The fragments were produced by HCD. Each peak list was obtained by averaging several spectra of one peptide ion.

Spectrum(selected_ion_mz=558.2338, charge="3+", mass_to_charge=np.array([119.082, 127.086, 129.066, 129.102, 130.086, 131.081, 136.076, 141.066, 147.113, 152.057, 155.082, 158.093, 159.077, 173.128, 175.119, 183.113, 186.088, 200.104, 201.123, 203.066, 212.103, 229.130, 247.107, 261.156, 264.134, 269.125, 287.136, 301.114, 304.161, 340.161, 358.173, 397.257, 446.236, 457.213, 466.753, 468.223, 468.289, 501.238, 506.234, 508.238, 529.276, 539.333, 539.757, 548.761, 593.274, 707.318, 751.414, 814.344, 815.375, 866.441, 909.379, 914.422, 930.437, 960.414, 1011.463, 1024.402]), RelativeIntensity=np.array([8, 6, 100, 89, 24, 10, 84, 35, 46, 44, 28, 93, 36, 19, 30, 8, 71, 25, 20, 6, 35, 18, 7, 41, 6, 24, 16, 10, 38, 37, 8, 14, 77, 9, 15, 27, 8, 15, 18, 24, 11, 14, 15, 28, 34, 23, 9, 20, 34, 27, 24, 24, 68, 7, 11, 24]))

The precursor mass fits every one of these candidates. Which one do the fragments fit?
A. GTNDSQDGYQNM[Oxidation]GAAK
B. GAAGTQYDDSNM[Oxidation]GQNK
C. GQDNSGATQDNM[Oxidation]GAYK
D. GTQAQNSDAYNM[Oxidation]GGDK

B fits best. In terms of matched b and y ions, the counts are 2 for A, 11 for B, 4 for C and 4 for D.

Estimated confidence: almost certain, 99%
Labelled peaks: {"y1": 147.113, "y2": 261.156, "y2++": 131.081, "y4": 446.236, "y5": 593.274, "y6": 707.318, "y8": 909.379, "y9": 1024.402, "b2": 129.066, "b3": 200.104, "b5": 358.173, "y1-H2O": 129.102, "y1-NH3": 130.086, "y5-CH4SO": 529.276, "y9-CH4SO": 960.414, "b5-H2O": 340.161, "b6-H2O": 468.223, "int GTQ-H2O": 269.125, "int GTQ": 287.136, "imm. Y": 136.076}